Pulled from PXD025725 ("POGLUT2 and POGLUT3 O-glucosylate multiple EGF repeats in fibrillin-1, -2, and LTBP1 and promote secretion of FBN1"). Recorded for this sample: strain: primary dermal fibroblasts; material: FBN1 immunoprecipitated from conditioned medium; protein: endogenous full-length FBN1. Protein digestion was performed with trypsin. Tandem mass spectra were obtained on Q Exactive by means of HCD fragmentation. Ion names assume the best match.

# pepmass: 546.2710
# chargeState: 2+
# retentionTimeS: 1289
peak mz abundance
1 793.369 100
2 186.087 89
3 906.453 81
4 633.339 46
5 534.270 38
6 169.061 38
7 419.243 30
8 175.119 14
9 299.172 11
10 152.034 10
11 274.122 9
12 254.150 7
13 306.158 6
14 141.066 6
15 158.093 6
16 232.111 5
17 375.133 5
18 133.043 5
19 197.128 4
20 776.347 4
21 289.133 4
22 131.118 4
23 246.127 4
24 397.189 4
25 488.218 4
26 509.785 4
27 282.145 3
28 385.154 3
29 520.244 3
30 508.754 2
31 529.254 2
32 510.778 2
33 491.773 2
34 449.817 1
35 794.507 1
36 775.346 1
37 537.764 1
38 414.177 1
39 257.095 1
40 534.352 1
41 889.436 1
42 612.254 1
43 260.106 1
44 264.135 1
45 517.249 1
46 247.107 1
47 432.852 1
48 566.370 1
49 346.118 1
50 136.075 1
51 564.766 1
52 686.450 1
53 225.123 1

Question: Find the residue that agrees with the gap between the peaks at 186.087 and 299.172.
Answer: Observed 113.085, residue mass 113.084, matched to leucine or isoleucine (L/I).

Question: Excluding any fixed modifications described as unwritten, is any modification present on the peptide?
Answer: Yes, report carbamidomethylation on C4 and carbamidomethylation on C7.

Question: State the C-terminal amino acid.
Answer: The residue is lysine (K).

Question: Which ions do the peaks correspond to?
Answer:
mz,ion
534.270,y4+
633.339,y5+ +V
793.369,y6+ +C(+57.02)
397.189,y6++
906.453,y7+ +I
186.087,b2+ +NA
299.172,b3+ +I
517.249,y4-NH3+
776.347,y6-NH3+
169.061,b2-NH3+
282.145,b3-NH3+
158.093,a2+
232.111,int. C(+57.02)V-CO
246.127,int. IC(+57.02)-CO
260.106,int. C(+57.02)V
274.122,int. IC(+57.02)
133.043,immonium C(cam)

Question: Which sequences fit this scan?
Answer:
1. NAIC(+57.02)VNC(+57.02)IK (95%)

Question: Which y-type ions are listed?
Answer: y4, y5, y6 and y7.

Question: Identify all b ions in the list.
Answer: b2 and b3.

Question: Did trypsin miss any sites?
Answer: Missed sites: 0.